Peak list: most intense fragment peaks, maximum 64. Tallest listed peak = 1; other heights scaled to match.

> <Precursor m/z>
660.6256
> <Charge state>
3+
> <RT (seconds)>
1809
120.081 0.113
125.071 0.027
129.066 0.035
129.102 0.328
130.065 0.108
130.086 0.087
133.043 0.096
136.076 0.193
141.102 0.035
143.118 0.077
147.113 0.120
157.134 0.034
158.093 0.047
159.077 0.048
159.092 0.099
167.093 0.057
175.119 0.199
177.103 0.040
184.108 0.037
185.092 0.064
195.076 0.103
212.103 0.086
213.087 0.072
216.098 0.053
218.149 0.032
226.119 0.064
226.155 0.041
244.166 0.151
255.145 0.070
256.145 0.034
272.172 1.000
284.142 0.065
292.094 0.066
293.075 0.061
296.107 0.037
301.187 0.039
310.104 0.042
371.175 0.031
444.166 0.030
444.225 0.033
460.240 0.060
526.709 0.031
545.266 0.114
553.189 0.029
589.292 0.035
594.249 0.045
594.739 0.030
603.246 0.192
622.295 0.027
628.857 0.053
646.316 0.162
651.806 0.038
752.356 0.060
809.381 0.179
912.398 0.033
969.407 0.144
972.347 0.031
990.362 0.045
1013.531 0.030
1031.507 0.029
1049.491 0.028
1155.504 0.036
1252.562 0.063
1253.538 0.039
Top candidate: NPDADKSPWC(+57.02)YTTD(+57.02)PR
Match probability: 0.90
Runners-up: none in contention
PTMs: carbamidomethylation on C10 and carbamidomethylation on D14; Precursor mass error: +3.5 ppm; Bond coverage: 10 of 15; Observed mass: 1978.855 Da
Explained peaks:
- 272.172: y2
- 175.119: y1
- 136.076: immonium Y
- 809.381: y6
- 646.316: y5
- 969.407: y7
- 545.266: y4
- 195.076: b2-NH3
- 159.092: immonium W
- 133.043: immonium C(cam)
- 212.103: b2
- 213.087: internal PD
- 255.145: y2-NH3
- 284.142: internal PW
- 185.092: internal SP
- 1252.562: y9
- 158.093: y1-NH3
- 310.104: b3-NH3
- 184.108: a2
- 1155.504: y8
- 256.145: internal PW-CO
- 444.225: y3
- 371.175: internal SPW

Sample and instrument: The peptides come from proteins digested with trypsin. The spectra come from Q Exactive HF, and fragmentation was by HCD.